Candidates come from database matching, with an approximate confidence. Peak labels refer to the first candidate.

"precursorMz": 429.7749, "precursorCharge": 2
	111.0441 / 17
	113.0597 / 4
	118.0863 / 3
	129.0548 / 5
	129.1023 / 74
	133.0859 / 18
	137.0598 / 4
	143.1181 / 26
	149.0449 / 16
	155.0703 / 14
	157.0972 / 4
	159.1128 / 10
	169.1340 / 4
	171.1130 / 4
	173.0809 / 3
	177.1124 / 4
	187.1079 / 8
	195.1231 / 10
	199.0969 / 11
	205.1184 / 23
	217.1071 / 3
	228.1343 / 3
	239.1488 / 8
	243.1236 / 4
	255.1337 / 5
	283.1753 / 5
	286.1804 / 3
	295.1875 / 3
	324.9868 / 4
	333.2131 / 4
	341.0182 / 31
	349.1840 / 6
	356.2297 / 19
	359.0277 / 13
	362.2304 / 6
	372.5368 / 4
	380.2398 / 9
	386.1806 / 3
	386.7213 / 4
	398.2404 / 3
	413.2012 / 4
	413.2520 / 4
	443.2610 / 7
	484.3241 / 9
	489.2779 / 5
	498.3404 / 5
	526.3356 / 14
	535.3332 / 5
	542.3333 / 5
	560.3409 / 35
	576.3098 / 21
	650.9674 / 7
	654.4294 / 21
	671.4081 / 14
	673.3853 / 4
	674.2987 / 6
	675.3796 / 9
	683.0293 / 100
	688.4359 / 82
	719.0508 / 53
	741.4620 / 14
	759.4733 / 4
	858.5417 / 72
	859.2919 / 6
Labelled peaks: 118.09 [y1] | 205.12 [y2] | 333.21 [y3] | 560.34 [y6] | 688.44 [y7] | 171.11 [b2] | 356.23 [b4] | 413.25 [b5] | 526.34 [b6] | 654.43 [b7] | 741.46 [b8] | 187.11 [y2-H2O] | 542.33 [y6-H2O] | 671.41 [y7-NH3] | 362.23 [b8-H2O(2+)] | 143.12 [a2] | 498.34 [a6] | 858.54 [precursor] | 228.13 [internal-GGL]
Call: GIKGGLKSV (firm, 99%)
Modifications: none | Precursor error: +2.1 ppm | Backbone bonds with an ion: 7 of 8 | Protein match: Serine-rich coiled-coil domain-containing protein 2 (CCSER2, Q9H7U1) | Protein positions: 109-117

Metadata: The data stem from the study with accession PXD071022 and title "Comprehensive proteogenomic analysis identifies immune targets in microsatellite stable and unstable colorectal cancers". Sample source (organism): Homo sapiens. The peptides went into the measurement without being digested by a protease. Tandem mass spectra were obtained on Orbitrap Ascend.